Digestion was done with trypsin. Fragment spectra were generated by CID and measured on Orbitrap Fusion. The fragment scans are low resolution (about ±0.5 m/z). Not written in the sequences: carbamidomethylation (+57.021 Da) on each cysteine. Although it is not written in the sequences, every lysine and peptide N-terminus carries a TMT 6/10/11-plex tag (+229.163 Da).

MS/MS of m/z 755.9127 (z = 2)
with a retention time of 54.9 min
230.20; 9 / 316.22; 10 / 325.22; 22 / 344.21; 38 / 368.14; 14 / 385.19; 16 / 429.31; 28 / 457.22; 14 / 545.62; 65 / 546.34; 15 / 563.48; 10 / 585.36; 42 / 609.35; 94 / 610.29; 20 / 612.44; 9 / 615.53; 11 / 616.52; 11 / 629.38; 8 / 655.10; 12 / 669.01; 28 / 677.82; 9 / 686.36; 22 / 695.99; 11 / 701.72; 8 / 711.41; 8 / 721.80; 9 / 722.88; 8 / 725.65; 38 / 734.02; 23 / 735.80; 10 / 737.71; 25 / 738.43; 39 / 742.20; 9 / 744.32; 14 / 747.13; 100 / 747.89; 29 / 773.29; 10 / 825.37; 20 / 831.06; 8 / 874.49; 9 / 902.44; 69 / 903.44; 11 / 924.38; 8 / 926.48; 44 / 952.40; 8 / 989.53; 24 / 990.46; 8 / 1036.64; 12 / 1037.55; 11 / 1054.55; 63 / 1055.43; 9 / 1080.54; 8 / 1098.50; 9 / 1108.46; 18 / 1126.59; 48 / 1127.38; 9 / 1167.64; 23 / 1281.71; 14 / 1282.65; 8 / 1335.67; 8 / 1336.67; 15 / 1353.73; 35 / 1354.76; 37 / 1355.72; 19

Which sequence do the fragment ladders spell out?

The precursor, m/z 755.9127 with charge state 2+, has neutral mass 1509.811 Da.

From a start of water plus a proton (19.018), the y ions read from the C-terminal end:
y? 385.19: +366.17 = residues not identified by this step
y? 609.35: +224.16 = a gap, perhaps H + S
y? 738.43: +129.08 = E
y? 825.37: +86.94 = S
y? 926.48: +101.11 = T
y? 1054.55: +128.07 = Q
y? 1167.64: +113.09 = L/I
End of the y ladder to MH+: 343.18 = N with the terminal +229.16

b ions: N-terminus first, starting mass one proton (1.007):
b1 344.21: +343.20 = N with the terminal +229.16
b2 457.22: +113.01 = L/I
b3 585.36: +128.14 = Q
b4 686.36: +101.00 = T
b6 902.44: +216.08 = a gap, perhaps D + T, or E + S
b7 989.53: +87.09 = S
b8 1126.59: +137.06 = H
b10 1336.67: +210.08 = a gap, perhaps L/I + P
From the last b ion to the whole peptide (MH+, less water): 156.14 = R

From these steps alone: NLQTSESH[210.08 Da]R. Leu and Ile weigh the same, so both are written L.

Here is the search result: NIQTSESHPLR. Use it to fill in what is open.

- PL: calculated 210.137, observed 210.08
Its calculated mass is 1509.810 Da, and the precursor gives 1509.811.

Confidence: 99%
Fragment assignments:
316.22	a1
344.21	b1
368.14	y3-NH3
385.19	y3
429.31	a2
457.22	b2
585.36	b3
609.35	y5
610.29	y5+i
612.44	b9^2
669.01	b10^2
686.36	b4
738.43	y6
747.13	p-H2O^2
825.37	y7
874.49	a6
902.44	b6
903.44	b6+i
926.48	y8
989.53	b7
990.46	b7+i
1054.55	y9
1055.43	y9+i
1126.59	b8
1167.64	y10
1336.67	b10